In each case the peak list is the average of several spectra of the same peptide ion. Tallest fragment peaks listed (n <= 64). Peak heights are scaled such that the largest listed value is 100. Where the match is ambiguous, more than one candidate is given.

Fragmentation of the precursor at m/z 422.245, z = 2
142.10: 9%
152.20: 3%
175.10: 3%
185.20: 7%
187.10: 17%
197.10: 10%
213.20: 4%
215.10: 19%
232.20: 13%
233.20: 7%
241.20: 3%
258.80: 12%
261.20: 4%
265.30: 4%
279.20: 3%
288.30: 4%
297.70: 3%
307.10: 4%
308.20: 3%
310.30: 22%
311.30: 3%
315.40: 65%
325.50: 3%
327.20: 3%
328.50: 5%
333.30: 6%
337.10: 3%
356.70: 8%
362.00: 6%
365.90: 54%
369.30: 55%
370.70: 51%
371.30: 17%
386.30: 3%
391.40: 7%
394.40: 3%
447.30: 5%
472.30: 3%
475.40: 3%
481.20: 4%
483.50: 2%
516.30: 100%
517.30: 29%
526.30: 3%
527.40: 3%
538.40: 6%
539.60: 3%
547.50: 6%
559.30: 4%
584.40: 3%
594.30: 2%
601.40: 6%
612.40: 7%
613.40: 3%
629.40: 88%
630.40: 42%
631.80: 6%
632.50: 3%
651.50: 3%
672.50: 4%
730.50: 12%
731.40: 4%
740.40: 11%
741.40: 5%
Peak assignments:
175.10 y1
232.20 y2
369.30 y3
516.30 y4
258.80 y4++
629.40 y5
315.40 y5++
730.50 y6
365.90 y6++
215.10 b2
475.40 b4
197.10 b2-H2O
310.30 b3-H2O
594.30 b5-H2O
651.50 b6-H2O
187.10 a2
584.40 a5
517.30 y4 M+1
630.40 y5 M+1
731.40 y6 M+1
Proposed peptides:
* LTLFHGR	firm
Calculated mass: 842.4763 Da; Bonds covered: 6 of 6; Residues the ladder does not order: none

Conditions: Sample organism: Escherichia coli. Precursor fragmentation: CID. Fragments were measured at unit resolution, so match them within 0.5 m/z.